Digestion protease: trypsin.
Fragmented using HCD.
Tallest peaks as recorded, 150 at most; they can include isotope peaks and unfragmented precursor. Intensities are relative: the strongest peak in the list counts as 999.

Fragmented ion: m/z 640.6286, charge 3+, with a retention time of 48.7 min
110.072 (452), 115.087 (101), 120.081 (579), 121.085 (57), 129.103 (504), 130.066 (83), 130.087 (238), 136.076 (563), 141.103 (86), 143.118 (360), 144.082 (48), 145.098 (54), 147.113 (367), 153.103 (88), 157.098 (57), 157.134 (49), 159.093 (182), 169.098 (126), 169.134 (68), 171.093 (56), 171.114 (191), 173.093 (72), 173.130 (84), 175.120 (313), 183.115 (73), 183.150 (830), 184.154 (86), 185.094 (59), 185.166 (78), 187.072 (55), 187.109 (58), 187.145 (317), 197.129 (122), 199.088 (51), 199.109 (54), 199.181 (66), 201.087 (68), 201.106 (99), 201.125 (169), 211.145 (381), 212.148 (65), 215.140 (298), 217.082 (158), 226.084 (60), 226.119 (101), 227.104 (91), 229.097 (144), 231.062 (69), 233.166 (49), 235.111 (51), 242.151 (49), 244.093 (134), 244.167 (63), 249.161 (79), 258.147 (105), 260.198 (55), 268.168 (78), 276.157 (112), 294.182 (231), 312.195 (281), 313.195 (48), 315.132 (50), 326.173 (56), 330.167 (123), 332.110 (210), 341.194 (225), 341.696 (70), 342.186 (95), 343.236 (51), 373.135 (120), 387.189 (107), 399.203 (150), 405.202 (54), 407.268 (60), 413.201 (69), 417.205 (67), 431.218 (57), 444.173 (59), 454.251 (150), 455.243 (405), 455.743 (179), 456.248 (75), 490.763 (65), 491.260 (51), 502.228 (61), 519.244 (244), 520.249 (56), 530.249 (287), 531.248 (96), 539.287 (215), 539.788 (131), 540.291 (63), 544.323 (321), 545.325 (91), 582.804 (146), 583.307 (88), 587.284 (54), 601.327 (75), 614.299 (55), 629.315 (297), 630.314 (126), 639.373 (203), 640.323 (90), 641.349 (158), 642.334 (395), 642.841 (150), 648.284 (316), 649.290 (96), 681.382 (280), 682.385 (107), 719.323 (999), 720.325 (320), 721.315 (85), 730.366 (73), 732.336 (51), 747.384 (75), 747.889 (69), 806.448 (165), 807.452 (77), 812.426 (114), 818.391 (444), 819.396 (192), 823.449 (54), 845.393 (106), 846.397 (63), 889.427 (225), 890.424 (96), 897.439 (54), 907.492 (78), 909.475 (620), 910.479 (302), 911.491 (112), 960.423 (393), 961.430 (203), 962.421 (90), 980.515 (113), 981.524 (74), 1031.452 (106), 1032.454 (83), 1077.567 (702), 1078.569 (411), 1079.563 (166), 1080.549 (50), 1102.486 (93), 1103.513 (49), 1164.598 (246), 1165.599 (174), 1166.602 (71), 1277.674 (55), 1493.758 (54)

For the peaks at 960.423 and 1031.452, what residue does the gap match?
Gap: 71.029 | Match: alanine (A) | Residue mass: 71.037

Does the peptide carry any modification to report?
None to report.

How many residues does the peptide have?
Length: 18 residues.

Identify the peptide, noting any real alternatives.
1. PMLGMVTDDAAVAENEEK, 99%

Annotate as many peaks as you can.
129.103,y_1-H2O
130.066,y_2-NH3(2+)
130.087,y_1-NH3
147.113,y_1
201.106,a_2
229.097,b_2
242.151,int(AAV)
258.147,y_2-H2O
276.157,y_2
315.132,int(AEN)
332.110,int(TDD)
342.186,b_3
373.135,int(ENE)
387.189,y_3-H2O
399.203,b_4
405.202,y_3
444.173,int(AENE)
519.244,y_4
520.249,y_4+i
530.249,b_5
531.248,b_5+i
629.315,b_6
630.314,b_6+i
648.284,y_5
649.290,y_5+i
719.323,y_6
720.325,y_6+i
730.366,b_7
818.391,y_7
819.396,y_7+i
845.393,b_8
846.397,b_8+i
889.427,y_8
890.424,y_8+i
960.423,b_9
961.430,b_9+i
1031.452,b_10
1032.454,b_10+i
1102.486,b_11

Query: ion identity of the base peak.
The peak at m/z 719.323 is assigned to y_6, which represents the last 6 residues (AENEEK), charge 1+.

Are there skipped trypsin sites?
None present.